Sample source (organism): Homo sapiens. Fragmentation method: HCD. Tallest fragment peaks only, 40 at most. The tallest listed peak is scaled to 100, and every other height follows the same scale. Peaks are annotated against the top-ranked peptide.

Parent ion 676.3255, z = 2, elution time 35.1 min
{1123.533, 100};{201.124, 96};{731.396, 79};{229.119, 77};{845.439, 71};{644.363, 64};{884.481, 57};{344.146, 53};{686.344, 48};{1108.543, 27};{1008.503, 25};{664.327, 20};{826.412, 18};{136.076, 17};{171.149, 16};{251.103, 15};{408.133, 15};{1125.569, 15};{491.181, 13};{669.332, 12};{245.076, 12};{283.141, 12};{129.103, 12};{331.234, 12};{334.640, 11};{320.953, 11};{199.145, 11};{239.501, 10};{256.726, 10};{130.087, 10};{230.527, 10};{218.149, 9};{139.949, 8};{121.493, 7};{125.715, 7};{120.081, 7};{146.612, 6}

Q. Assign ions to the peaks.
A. y2+ (218.149), y3+ (331.234), y6+ (644.363), y7+ (731.396), y8+ (845.439), y9+ (1008.503), y10+ (1123.533), b2+ (229.119), b3+ (344.146), y1-H2O+ (129.103), y1-NH3+ (130.087), a2+ (201.124), internal ED (245.076), immonium Y (136.076)

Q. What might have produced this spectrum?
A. {"VEDYNSPSELAK": 0.99}